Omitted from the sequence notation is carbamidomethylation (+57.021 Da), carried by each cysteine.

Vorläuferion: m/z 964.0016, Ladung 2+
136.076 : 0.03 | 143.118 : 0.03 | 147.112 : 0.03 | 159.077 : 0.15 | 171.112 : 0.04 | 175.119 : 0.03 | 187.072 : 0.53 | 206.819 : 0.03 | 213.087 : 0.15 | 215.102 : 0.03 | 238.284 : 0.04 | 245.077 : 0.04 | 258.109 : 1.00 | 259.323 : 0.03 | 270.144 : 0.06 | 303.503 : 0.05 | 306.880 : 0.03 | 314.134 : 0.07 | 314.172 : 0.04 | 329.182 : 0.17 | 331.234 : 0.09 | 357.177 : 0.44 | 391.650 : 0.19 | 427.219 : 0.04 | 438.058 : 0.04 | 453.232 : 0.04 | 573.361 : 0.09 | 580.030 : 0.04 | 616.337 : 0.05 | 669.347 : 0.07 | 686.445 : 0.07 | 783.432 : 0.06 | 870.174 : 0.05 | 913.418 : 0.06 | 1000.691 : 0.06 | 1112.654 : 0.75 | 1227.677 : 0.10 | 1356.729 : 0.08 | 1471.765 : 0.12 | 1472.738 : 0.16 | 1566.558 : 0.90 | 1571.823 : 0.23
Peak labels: 147.112 (y1 +K) | 331.234 (y3 +AL) | 573.361 (y5 +EI) | 686.445 (y6 +I) | 1112.654 (y10) | 1227.677 (y11 +D) | 1356.729 (y12 +E) | 1471.765 (y13 +D) | 187.072 (b2 +DA) | 258.109 (b3 +A) | 357.177 (b4 +V) | 159.077 (a2) | 329.182 (a4) | 143.118 (AV-CO internal) | 171.112 (AV internal) | 213.087 (DP internal) | 215.102 (VD internal) | 245.077 (DE internal) | 314.134 (DPT internal) | 314.172 (VVD internal) | 427.219 (PTDL internal) | 669.347 (PTDLIE internal)
First choice: DAAVVDEDPTDLIEIALK
Reliability: near certain
Mods: none
Molecular formula: C84H139N19O32
Calculated mass: 1925.9834 Da
Mass error: +2.7 ppm
Matched intensity: 66%
Taxon: Schistosoma mansoni
Precursor neutral mass: 1925.989 Da
Residues whose order the peaks leave open: D1-A2, P9-L12, E14-I15, A16-L17

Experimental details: The biological source of the sample is Schistosoma mansoni. Conditions of this sample: material: esophageal fragment; time: adult, 45 days after mouse infection. Digested with trypsin.